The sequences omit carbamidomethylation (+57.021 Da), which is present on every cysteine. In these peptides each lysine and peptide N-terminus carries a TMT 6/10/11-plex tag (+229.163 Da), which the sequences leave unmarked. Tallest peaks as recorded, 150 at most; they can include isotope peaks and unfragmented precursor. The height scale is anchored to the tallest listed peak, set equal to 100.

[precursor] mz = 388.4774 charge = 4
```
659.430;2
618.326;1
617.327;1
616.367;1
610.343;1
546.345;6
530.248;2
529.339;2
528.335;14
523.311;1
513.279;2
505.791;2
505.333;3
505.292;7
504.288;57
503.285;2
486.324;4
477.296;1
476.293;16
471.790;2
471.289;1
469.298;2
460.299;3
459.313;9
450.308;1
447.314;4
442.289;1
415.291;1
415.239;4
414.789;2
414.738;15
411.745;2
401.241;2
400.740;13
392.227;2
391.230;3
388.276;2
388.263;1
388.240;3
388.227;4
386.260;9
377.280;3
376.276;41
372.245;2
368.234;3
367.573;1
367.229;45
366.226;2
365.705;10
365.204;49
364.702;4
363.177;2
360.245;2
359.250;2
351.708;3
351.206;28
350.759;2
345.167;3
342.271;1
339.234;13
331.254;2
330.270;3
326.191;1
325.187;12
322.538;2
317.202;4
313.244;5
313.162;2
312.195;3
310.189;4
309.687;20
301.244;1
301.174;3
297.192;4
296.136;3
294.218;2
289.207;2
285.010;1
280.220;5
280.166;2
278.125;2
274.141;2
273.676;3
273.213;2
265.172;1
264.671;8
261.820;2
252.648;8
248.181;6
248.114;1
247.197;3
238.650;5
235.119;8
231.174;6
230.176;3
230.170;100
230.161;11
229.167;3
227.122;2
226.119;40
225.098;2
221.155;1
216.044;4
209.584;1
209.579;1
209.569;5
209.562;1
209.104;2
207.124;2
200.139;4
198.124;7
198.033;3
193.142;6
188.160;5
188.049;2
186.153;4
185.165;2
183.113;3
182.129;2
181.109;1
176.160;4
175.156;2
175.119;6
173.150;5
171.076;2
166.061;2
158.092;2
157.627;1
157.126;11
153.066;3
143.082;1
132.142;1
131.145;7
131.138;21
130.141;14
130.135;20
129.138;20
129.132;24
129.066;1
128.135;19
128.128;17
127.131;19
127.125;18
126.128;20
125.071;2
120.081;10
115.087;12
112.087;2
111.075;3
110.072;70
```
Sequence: HHPQVLSM[+15.9949]K 95%
PTMs: oxidation on M8; Formula: C63[13C]8H117N17[15N]2O17S; Theoretical neutral mass: 1549.8805 Da; Share of listed intensity explained: 61%; Cleavages seen: 8 of 8; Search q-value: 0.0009; Protein match: Bifunctional purine biosynthesis protein ATIC (ATIC, P31939); Residues: 469-477; Taxon: Homo sapiens; Precursor neutral mass: 1549.880 Da
Ions assigned: immonium H = 110.072 | immonium H M+1 = 111.075 | reporter = 126.128 | reporter = 127.125 | reporter = 127.131 | reporter = 128.128 | reporter = 128.135 | reporter = 129.132 | reporter = 129.138 | reporter = 130.135 | reporter = 130.141 | reporter = 131.138 | reporter = 131.145 | reporter M+1 = 132.142 | intact tag = 230.170 | intact tag M+1 = 231.174 | b2(2+) = 252.648 | b3(2+) = 301.174 | internal PQV = 325.187 | internal PQV M+1 = 326.191 | a1 = 339.234 | y1-17 = 359.250 | internal HPQ = 363.177 | b4(2+) = 365.204 | b4(2+) M+1 = 365.705 | b1 = 367.229 | b1 M+1 = 368.234 | y1 = 376.276 | y1 M+1 = 377.280 | b5(2+) = 414.738 | b5(2+) M+1 = 415.239 | y2-64 = 459.313 | a2 = 476.293 | a2 M+1 = 477.296 | b2 = 504.288 | b2 M+1 = 505.292 | y2 = 523.311 | y3-64 = 546.345 | y3 = 610.343 | y4-64 = 659.430

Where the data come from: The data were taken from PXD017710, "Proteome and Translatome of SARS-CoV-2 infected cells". Biological source: Homo sapiens. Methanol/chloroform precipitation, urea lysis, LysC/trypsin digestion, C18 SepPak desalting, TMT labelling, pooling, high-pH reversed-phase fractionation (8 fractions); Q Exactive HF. Conditions of this sample: run type: fraction series; material: cells; fraction: 8. Protease for the digest: trypsin. Fragmentation: HCD; instrument: Q Exactive HF.